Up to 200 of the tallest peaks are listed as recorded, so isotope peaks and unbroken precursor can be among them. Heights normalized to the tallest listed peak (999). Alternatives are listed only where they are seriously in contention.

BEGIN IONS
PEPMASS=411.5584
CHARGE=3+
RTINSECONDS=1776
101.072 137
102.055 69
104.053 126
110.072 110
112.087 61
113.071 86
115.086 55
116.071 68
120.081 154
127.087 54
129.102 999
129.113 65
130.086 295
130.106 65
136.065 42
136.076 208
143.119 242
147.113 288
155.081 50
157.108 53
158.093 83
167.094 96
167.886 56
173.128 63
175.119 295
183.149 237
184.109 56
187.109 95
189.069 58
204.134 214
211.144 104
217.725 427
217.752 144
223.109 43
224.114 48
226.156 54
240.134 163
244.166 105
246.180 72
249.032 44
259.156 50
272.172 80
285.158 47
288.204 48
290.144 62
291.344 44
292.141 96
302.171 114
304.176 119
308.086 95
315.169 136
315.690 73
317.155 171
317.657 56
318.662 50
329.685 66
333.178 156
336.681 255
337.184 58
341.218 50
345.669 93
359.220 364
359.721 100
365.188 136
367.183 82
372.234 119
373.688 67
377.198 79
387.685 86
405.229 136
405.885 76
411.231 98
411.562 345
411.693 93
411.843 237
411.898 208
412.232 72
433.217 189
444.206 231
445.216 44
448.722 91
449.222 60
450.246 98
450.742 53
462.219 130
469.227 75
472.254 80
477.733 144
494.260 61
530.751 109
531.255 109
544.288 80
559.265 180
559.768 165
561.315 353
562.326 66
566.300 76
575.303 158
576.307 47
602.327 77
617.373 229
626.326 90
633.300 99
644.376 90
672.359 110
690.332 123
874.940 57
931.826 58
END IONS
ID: RFEKPLEE[+57.0215]K
Estimated probability: 0.75
Also possible: -
Observed mass: 1231.653 Da
Annotated peaks: 147.113 is y1 | 333.178 is y2 | 167.094 is y2(2+) | 462.219 is y3 | 575.303 is y4 | 672.359 is y5 | 336.681 is y5(2+) | 304.176 is b2 | 433.217 is b3 | 561.315 is b4 | 329.685 is b5(2+) | 129.102 is y1-H2O | 130.086 is y1-NH3 | 315.169 is y2-H2O | 444.206 is y3-H2O | 544.288 is b4-NH3 | 129.113 is a1 | 405.229 is a3 | 405.885 is parent-NH3(3+) | 411.562 is parent(3+) | 102.055 is imm. E | 112.087 is imm. R-NH3 | 120.081 is imm. F | 130.106 is y1-H2O 13C | 337.184 is y5(2+) 13C | 411.898 is parent(3+) 13C | 412.232 is parent(3+) 13C2 | 576.307 is y4 13C

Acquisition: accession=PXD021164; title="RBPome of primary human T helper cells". The sample derives from Homo sapiens. Experimental condition: material: CD4+ T helper cells (TH0 culture); treatment: UV crosslinking; extract: oligo-dT RNA interactome capture eluate, RNase treated. The proteins had been digested by trypsin. Spectra from Q Exactive HF, fragmentation method HCD.